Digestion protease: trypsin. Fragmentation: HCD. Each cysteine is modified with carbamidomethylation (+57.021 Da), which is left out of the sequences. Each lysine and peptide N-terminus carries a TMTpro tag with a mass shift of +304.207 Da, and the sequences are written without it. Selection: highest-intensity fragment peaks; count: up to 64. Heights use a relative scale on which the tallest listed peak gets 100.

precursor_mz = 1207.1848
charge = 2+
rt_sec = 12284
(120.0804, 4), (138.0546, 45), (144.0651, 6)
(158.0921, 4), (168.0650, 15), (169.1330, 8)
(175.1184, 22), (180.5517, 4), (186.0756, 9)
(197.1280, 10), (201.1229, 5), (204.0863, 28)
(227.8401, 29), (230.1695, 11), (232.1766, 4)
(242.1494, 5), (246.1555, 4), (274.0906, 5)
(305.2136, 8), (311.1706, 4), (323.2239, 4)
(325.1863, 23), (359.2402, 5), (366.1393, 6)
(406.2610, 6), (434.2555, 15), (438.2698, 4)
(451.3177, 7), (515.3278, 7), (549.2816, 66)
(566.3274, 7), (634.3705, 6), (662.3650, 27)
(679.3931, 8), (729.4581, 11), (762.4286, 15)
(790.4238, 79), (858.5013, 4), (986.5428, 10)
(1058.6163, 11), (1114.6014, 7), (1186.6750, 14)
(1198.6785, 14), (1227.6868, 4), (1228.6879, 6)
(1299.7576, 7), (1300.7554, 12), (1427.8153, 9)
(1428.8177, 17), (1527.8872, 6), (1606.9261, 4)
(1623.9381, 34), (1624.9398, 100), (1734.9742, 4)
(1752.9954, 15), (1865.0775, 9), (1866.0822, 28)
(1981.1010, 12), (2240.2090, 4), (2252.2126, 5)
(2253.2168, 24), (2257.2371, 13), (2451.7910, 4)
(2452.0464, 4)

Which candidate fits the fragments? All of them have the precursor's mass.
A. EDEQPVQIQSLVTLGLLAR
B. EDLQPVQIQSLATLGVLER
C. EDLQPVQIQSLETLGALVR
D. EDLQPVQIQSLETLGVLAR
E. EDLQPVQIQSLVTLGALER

Answer: D

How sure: 0.99
Fragment annotation: 175.1184 [y(1)], 246.1555 [y(2)], 359.2402 [y(3)], 515.3278 [y(5)], 729.4581 [y(7)], 858.5013 [y(8)], 1058.6163 [y(10)], 1186.6750 [y(11)], 1299.7576 [y(12)], 1427.8153 [y(13)], 1623.9381 [y(15)], 1865.0775 [y(17)], 434.2555 [b(1)], 549.2816 [b(2)], 662.3650 [b(3)], 790.4238 [b(4)], 986.5428 [b(6)], 1114.6014 [b(7)], 1227.6868 [b(8)], 158.0921 [y(1)-17], 1734.9742 [y(16)-17], 406.2610 [a(1)], 634.3705 [a(3)], 762.4286 [a(4)], 169.1330 [PV-28 internal], 197.1280 [PV internal], 201.1229 [SL internal], 242.1494 [LQ internal], 325.1863 [QPV internal], 438.2698 [LQPV internal], 566.3274 [PVQIQ internal], 305.2136 [cleaved tag], 1228.6879 [b(8) iso1], 1300.7554 [y(12) iso1]